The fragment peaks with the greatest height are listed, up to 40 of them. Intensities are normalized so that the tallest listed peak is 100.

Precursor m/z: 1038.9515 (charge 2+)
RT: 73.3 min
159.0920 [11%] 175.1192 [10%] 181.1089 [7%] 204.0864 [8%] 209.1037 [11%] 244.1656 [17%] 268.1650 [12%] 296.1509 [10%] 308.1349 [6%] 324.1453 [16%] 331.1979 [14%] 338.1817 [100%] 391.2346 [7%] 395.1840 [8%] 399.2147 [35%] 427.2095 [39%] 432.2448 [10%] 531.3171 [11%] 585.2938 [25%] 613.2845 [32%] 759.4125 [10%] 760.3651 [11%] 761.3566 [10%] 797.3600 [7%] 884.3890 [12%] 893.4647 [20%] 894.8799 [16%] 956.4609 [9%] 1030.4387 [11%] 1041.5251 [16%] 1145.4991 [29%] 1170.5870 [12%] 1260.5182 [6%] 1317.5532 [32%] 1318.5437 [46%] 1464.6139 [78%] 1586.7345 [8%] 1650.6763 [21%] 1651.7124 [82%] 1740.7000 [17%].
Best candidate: FAAHWFGDNFSSWADYR
Assignment confidence: 0.99
Mods: none; Molecular formula: C99H121N25O26; Precursor error: -1.4 ppm; Share of listed intensity explained: 61%; Cleavages seen: 9 of 16; Residues the ladder does not order: F1-H4, N9-F10, S12-D15
Matched peaks: 159.0920: imm W, 175.1192: y1, 181.1089: int(AH-CO), 209.1037: int(AH), 296.1509: int(HW-CO), 324.1453: int(HW), 338.1817: y2, 395.1840: int(AHW), 399.2147: a4, 427.2095: b4, 585.2938: a5, 613.2845: b5, 760.3651: b6, 797.3600: y6, 884.3890: y7, 1030.4387: precursor-NH3^2+, 1145.4991: y9, 1260.5182: y10, 1317.5532: y11, 1464.6139: y12, 1650.6763: y13
Looks chimeric with: VSVLQDGQEIATTDASSDQEFSFQVTSPK/3 at m/z 1038.83, with 244.1656: y2, 331.1979: y3, 432.2448: y4, 531.3171: y5, 956.4609: b9, 1586.7345: y14

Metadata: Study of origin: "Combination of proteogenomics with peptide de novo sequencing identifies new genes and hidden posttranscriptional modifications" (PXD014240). Sample organism: Sordaria macrospora. Conditions of this sample: strain: R19027 (wild type); genotype: wild type; genome: PRJNA391581; material: mycelium; time: 7 days; medium: BMM liquid medium; method: trypsin digestion, pH 8. Proteins were cut into peptides with trypsin.